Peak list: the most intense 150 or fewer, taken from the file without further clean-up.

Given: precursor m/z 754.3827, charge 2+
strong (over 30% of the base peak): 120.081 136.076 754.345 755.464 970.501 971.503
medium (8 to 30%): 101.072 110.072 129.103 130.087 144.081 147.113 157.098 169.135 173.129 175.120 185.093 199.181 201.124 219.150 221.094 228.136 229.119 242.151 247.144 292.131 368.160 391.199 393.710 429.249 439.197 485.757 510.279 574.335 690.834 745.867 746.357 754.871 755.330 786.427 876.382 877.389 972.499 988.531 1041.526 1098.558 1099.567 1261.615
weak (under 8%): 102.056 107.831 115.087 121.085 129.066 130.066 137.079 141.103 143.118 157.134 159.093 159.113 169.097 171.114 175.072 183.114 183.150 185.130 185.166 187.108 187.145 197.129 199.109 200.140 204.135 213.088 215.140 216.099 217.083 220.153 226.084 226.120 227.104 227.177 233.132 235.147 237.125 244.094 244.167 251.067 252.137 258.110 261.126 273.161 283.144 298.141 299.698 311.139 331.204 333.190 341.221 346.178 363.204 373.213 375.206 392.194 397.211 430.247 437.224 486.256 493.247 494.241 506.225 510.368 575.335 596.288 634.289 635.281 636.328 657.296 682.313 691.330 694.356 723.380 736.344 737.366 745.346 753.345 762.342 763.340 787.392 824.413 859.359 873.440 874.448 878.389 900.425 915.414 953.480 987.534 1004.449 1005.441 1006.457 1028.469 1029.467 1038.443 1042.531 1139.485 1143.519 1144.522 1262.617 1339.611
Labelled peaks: 970.50 y10, 971.50 y10 iso1, 136.08 immonium Y, 120.08 immonium F, 219.15 a2, 574.34 y6, 247.14 b2, 175.12 y1, 1098.56 y12, 429.25 y4-17, 745.87 parent-17^2, 368.16 int FYG, 1099.57 y12 iso1, 1261.62 y13, 292.13 int YGA, 439.20 int FYGA, 485.76 y10^2, 393.71 y8^2, 242.15 int GAL, 1041.53 y11, 972.50 y10 iso2, 575.34 y6 iso1, 873.44 y9, 226.12 int GAP, 1262.62 y13 iso1, 244.09 int DGA, 486.26 y10^2 iso1, 333.19 y3, 121.09 immonium F iso1, 1042.53 y11 iso1, 220.15 a2 iso1, 137.08 immonium Y iso1, 392.19 b3-18, 953.48 y10-17, 437.22 y9^2, 874.45 y9 iso1
Putative peptide: VFYGAPSPDGALGTR
Match confidence: secure, 99%
Mods: none; Formula: C68H102N18O21; Calculated monoisotopic mass: 1506.7467 Da; Precursor error: +2.8 ppm; Share of listed intensity explained: 39%; Backbone bonds with an ion: 9 of 14; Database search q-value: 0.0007; Neutral mass: 1506.751 Da
Probably co-isolated: LDYQHEIENLQNQQDSER, charge 3, m/z 753.69; its peaks: 229.12 b2, 506.23 y4, 762.34 y6, 876.38 y7, 1004.45 y8, 1028.47 b8

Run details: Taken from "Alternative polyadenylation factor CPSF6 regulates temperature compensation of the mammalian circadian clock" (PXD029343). Source organism: Homo sapiens. The digest was prepared with trypsin. Instrument: Q Exactive HF, HCD.